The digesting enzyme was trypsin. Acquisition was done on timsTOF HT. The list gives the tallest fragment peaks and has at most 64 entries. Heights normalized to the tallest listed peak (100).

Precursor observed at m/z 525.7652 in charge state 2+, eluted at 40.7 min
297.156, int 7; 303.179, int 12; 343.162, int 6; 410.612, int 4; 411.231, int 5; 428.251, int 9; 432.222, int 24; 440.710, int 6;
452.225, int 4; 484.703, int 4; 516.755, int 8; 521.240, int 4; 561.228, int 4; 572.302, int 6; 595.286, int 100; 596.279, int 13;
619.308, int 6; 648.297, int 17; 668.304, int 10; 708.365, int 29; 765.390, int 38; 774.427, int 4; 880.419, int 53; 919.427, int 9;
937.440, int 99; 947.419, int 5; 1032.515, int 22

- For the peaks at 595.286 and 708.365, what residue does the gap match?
  With a residue mass of 113.084, leucine or isoleucine (L/I) matches the gap of 113.079.

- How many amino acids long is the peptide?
  A total of 9 residues.

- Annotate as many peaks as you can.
  303.179 (y2 +QR), 432.222 (y3 +E), 595.286 (y4 +Y), 708.365 (y5 +L), 765.390 (y6 +G), 880.419 (y7 +D), 440.710 (y7^2), 937.440 (y8 +G), 343.162 (b4), 619.308 (b6 +LY), 919.427 (y8-H2O), 516.755 (precursor-H2O^2)

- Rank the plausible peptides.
  LGDGLYEQR, 99%

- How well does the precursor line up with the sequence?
  That is an error of +1.6 ppm, since the calculated m/z is 525.7644.

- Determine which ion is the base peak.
  Ion y4 is the peak at m/z 595.286: the last 4 residues (YEQR), charge 1+.

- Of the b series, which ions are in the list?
  b4 and b6.